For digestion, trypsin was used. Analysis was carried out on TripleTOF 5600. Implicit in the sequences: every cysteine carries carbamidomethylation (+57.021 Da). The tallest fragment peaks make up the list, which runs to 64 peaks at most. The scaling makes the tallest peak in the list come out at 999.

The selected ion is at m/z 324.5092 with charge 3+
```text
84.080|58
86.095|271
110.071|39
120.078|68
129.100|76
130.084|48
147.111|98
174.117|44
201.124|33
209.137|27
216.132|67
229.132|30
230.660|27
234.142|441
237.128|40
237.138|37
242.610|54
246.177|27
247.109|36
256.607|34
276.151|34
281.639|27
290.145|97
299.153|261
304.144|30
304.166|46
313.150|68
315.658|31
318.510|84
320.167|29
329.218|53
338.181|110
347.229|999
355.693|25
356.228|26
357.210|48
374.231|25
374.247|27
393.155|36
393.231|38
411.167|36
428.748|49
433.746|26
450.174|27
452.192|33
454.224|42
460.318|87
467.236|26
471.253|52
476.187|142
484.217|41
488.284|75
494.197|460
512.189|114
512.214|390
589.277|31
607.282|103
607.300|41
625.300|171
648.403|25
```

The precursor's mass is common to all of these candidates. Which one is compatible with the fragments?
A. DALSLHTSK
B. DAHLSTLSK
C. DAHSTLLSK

It is C, DAHSTLLSK. Matched b and y fragment ions: 4 for A, 9 for B and 14 for C.

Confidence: 99%
Peak labels:
Imm-K-NH3 84.08
Imm-L/I 86.10
Imm-H 110.07
y1-NH3 130.08
y1 147.11
y3^2 174.12
int LS 201.12
y2-H2O 216.13
y4^2 230.66
y2 234.14
b5^2 256.61
b6-H2O^2 304.14
b6^2 313.15
precursor-H2O^3 318.51
y3-H2O 329.22
y3 347.23
b4-H2O 393.16
y7^2 393.23
b4 411.17
y8^2 428.75
y4 460.32
a5 484.22
b5-H2O 494.20
b5 512.21
b6-H2O 607.28
b6 625.30
y6 648.40